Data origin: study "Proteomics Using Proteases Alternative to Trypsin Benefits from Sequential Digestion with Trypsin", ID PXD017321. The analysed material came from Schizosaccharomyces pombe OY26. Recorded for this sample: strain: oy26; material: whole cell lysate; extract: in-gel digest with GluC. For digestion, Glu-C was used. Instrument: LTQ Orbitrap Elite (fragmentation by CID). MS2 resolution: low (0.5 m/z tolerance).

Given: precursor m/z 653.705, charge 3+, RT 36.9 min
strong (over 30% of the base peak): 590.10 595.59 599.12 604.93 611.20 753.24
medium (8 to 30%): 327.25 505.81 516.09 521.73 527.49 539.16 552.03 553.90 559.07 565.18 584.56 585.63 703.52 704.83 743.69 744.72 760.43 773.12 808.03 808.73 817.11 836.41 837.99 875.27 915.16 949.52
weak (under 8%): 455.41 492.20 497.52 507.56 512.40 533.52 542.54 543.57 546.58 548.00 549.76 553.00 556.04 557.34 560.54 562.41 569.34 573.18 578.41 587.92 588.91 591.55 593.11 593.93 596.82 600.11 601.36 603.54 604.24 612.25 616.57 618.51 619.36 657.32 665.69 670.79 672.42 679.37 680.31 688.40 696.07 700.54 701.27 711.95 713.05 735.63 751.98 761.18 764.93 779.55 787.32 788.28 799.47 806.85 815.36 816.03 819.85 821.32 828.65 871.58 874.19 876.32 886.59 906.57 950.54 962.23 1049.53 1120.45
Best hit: LGRQPSNTRIGPKRIHE (0.99)
PTMs: none
Chemical formula: C83H143N31O24
Monoisotopic mass: 1958.0922 Da
Intensity explained: 32%
Bonds covered: 7 of 16
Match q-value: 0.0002
Neutral mass: 1958.093 Da
Order not fixed by the main ion series: L1-R3, Q4-P5, S6-R9, G11-K13, R14-I15
Peaks accounted for: b16(3+) at 604.93, b7 or y13(2+) at 753.24, a6 at 611.20, y14(2+) at 817.11, b9(2+) at 505.81, y14-H2O(2+) at 808.03, b15(3+) at 559.07, b5 at 552.03, b15(2+) at 837.99, b3 at 327.25, y7 at 836.41, b13(2+) at 703.52, y8 at 949.52, y12(2+) at 704.83, y8 13C at 950.54, b5 13C at 553.00